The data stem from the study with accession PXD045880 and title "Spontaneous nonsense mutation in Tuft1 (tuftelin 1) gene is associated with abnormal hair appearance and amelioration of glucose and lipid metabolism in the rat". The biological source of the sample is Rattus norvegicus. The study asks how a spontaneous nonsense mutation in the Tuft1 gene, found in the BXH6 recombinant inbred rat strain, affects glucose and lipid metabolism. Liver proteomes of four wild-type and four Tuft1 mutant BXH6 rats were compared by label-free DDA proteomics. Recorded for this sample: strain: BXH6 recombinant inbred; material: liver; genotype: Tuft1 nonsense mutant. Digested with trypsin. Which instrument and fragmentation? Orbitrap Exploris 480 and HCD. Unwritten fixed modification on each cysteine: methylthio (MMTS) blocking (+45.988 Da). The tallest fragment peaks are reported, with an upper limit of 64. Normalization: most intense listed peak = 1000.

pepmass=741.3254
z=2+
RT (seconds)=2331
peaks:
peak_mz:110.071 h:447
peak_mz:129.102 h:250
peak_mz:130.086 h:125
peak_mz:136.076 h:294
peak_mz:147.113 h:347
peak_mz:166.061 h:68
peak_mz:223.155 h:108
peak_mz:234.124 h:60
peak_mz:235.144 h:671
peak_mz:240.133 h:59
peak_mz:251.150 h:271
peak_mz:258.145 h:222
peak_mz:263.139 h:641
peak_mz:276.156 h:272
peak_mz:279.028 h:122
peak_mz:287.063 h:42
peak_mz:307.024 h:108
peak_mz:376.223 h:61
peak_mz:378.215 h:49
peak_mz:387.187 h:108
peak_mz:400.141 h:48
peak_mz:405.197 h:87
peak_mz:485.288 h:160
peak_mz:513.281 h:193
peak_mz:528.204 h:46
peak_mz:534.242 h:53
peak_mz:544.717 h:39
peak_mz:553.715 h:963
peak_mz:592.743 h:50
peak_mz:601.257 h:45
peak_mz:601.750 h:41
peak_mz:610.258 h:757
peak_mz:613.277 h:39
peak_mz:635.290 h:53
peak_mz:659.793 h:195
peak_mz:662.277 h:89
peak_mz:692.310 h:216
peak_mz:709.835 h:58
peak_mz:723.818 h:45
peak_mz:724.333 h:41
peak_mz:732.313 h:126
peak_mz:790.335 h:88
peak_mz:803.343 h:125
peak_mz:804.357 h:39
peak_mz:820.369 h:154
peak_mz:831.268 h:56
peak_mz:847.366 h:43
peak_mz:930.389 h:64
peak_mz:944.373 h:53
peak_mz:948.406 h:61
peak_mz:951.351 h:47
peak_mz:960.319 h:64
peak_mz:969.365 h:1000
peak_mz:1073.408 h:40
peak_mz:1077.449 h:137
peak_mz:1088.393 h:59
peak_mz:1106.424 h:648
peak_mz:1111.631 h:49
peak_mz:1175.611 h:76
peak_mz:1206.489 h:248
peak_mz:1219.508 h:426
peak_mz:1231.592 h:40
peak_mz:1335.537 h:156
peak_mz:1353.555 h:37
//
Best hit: YVLHCQGTEEEK (0.99)
Formula: C62H96N16O22S2
Intensity explained: 89%
Bond coverage: 11 of 11
Protein's organism: Rattus norvegicus
Precursor neutral mass: 1480.636 Da
Order not fixed by the main ion series: none
Annotation:
- 110.071: imm. H
- 129.102: y(1)-H2O+
- 130.086: y(1)-NH3+
- 136.076: imm. Y
- 147.113: y(1)+
- 223.155: int LH-CO
- 235.144: a(2)+
- 251.150: int LH
- 258.145: y(2)-H2O+
- 263.139: b(2)+
- 276.156: y(2)+
- 287.063: int HC
- 376.223: b(3)+
- 387.187: y(3)-H2O+
- 405.197: y(3)+
- 485.288: a(4)+
- 513.281: b(4)+
- 528.204: int LHCQ
- 534.242: y(4)+
- 553.715: y(9)++
- 601.257: y(10)-H2O++
- 601.750: y(10)-NH3++
- 610.258: y(10)++
- 635.290: y(5)+
- 659.793: y(11)++
- 662.277: b(5)+
- 692.310: y(6)+
- 732.313: prec-H2O++
- 790.335: b(6)+
- 803.343: y(7)-NH3+
- 820.369: y(7)+
- 847.366: b(7)+
- 930.389: b(8)-H2O+
- 948.406: b(8)+
- 951.351: y(8)-H2O+
- 969.365: y(8)+
- 1077.449: b(9)+
- 1106.424: y(9)+
- 1206.489: b(10)+
- 1219.508: y(10)+
- 1335.537: b(11)+